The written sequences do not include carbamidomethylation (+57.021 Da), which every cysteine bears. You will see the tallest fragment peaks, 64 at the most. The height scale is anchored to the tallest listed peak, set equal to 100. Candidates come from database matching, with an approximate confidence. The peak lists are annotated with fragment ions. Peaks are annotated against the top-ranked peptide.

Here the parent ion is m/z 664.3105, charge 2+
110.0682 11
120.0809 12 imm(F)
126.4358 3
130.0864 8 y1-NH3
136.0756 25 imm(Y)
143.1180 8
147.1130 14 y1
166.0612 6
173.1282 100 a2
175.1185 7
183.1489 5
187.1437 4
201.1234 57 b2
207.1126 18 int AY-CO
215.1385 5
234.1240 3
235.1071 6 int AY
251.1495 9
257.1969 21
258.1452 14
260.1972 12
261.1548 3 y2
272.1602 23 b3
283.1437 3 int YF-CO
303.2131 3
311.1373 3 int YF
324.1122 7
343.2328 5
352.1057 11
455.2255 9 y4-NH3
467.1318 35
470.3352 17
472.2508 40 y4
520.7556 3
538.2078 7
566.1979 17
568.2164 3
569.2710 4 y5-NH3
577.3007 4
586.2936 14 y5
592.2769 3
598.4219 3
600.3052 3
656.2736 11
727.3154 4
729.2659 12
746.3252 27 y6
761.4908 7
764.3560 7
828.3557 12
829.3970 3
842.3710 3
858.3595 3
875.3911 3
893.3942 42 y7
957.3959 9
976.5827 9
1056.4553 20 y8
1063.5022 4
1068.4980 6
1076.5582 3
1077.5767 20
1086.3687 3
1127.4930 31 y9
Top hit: SIAYFCNPNNK - 0.99
Elemental formula: C58H86N16O18S; Monoisotopic mass: 1326.6027 Da; Error: +2.8 ppm; Backbone bonds with an ion: 8 of 10; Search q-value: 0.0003; Protein: Fe2OG dioxygenase domain-containing protein (SMACR_02180, A0A8S8ZYS7); Residues: 288-298; Precursor neutral mass: 1326.606 Da; Order not fixed by the main ion series: S1-I2, P8-N9

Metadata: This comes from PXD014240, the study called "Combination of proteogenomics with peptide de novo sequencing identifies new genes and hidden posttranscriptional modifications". Origin (species): Sordaria macrospora. Enzyme: trypsin.